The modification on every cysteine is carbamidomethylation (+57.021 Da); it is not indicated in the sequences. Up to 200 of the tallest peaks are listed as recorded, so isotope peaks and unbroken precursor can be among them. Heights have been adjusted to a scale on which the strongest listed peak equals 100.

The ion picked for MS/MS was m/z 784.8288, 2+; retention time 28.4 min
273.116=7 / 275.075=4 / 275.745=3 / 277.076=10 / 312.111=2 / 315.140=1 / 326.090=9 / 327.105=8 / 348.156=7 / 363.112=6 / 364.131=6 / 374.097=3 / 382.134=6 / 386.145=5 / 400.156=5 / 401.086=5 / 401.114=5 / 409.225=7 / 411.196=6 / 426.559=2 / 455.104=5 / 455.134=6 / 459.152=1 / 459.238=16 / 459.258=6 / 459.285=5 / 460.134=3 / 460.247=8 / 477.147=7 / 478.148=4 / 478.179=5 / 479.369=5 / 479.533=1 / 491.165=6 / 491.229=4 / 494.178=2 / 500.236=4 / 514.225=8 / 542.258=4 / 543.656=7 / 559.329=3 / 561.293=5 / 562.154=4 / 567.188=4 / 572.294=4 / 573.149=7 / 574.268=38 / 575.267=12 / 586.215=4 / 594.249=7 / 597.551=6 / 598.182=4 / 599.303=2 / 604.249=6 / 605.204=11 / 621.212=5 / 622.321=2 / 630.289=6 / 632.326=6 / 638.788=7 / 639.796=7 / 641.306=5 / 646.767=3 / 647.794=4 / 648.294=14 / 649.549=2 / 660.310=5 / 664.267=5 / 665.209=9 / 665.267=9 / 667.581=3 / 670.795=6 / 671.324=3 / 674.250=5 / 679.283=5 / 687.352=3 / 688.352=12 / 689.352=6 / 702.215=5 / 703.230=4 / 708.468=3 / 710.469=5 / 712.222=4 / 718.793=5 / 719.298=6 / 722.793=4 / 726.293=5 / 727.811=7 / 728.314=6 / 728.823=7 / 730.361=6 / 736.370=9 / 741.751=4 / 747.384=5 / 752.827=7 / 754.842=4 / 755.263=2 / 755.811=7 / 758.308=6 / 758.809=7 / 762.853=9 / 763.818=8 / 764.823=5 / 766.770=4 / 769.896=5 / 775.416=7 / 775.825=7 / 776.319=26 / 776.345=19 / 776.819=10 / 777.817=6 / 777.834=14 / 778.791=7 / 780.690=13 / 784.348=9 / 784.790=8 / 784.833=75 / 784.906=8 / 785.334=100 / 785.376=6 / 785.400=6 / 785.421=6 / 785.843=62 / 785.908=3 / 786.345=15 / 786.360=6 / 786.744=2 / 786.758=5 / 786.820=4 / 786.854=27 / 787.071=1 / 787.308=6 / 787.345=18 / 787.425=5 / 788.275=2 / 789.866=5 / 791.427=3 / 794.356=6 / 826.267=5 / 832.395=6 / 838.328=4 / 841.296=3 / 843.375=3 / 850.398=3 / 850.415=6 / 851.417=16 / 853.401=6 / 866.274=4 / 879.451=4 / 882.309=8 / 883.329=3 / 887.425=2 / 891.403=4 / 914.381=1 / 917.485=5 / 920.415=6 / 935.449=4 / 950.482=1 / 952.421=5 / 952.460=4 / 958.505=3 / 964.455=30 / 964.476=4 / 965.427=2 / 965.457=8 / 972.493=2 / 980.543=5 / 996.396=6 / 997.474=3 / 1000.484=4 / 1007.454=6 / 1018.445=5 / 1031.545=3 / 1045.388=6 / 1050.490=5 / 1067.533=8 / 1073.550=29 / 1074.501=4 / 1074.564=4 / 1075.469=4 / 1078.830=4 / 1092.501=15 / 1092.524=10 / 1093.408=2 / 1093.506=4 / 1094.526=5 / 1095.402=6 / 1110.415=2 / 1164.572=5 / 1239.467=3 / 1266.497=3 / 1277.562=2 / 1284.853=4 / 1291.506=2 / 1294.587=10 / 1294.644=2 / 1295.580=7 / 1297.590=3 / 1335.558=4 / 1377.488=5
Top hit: NCW[+15.9949]QNYLDFHR
Confidence: 90%
Competing matches: none
Modifications: oxidation on W3; Theoretical neutral mass: 1567.6626 Da; Precursor mass error: -12.5 ppm; Intensity explained: 33%; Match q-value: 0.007; Order not shown by the fragments: F9-R11
Peak labels:
459.238: y3
574.268: y4
687.352: y5
850.415: y6
964.455: y7
1092.524: y8
1294.587: y9
647.794: y9^2
727.811: y10^2
275.075: b2
477.147: b3
605.204: b4
882.309: b6
1110.415: b8
832.395: y6-H2O
1074.501: y8-H2O
1075.469: y8-NH3
1277.562: y9-NH3
638.788: y9-H2O^2
718.793: y10-H2O^2
719.298: y10-NH3^2
702.215: b5-NH3
1093.408: b8-NH3
1239.467: b9-H2O
775.825: p-H2O^2
776.319: p-NH3^2
784.833: p^2
400.156: internal DFH
491.165: internal CW[+15.9949]Q
478.148: b3+i
575.267: y4+i
728.314: y10^2+i
728.823: y10^2+2i
776.819: p-NH3^2+i
785.334: p^2+i
965.457: y7+i
1295.580: y9+i

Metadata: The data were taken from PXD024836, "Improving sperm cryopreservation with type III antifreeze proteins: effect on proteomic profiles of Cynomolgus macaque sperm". Washed sperm were sonicated in lysis buffer, and protein was quantified by BCA and digested with trypsin. Peptides were separated on a 25 cm C18 column with a nanoElute UHPLC and analysed label-free on a timsTOF Pro in PASEF mode. Recorded for this sample: organism: Macaca fascicularis; material: sperm. Cleaved with trypsin. Acquisition was done on timsTOF Pro.